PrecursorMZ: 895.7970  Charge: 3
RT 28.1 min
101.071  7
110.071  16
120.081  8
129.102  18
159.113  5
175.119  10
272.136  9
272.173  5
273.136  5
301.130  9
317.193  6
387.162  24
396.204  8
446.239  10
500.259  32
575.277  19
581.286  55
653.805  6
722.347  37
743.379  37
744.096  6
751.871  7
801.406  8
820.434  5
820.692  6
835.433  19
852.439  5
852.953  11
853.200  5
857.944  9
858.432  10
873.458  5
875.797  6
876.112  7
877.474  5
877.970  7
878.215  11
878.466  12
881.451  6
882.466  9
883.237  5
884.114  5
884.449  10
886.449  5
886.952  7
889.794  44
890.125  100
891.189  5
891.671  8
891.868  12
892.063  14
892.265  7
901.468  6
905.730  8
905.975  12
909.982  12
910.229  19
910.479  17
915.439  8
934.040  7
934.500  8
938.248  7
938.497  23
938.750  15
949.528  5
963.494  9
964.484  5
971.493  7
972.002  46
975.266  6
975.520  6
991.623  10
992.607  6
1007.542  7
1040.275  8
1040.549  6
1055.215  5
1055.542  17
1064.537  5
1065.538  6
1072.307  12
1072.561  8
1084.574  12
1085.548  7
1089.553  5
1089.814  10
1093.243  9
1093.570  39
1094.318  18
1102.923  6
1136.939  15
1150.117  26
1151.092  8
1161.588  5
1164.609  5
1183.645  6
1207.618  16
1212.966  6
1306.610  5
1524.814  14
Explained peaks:
120.081 imm. F
175.119 y1+
272.136 b2+
272.173 y2+
387.162 b3+
500.259 y4+
581.286 b10++
751.871 b14++
801.406 b15++
857.944 b16++
881.451 b8-H2O+
889.794 precursor-H2O+++
890.125 precursor-NH3+++
905.975 b17-NH3++
963.494 b18-NH3++
971.493 y8+
972.002 b18++
1084.574 y9+
1093.570 b20++
1150.117 y21++
1183.645 y10+
1207.618 b22++
1524.814 y14+
Interpretation: RDDGSVLRFDGNAVVIIDKDNNPR
Assignment confidence: 0.98
Modified residues: none
Theoretical neutral mass: 2684.3630 Da
Error: +2.3 ppm
Backbone bonds with an ion: 10 of 23
From protein: Large ribosomal subunit protein uL14 (rplN, B2UMS9)
Protein's organism: Akkermansia muciniphila
Precursor neutral mass: 2684.369 Da

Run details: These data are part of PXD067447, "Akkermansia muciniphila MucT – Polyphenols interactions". Sample source (organism): Akkermansia muciniphila ATCC BAA-835. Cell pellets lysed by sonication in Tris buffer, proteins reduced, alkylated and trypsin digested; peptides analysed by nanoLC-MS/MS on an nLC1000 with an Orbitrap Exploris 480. The digestion used trypsin. Fragmentation was carried out by HCD, with Orbitrap Exploris 480 as the instrument.